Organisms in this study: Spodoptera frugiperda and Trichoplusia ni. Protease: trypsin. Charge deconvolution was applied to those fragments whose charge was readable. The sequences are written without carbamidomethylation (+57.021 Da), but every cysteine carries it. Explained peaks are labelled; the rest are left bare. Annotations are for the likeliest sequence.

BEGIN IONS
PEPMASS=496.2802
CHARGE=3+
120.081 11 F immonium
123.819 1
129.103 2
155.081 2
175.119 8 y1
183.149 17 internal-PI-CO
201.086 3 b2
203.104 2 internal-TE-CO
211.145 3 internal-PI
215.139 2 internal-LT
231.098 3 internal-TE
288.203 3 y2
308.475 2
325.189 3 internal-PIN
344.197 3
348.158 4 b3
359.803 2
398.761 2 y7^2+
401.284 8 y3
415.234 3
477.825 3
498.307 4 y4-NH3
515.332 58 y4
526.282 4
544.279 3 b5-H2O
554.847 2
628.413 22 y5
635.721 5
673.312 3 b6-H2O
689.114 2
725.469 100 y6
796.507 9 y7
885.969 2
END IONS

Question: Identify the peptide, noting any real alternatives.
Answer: EAFLTEAPINIIR
Confidence: 99%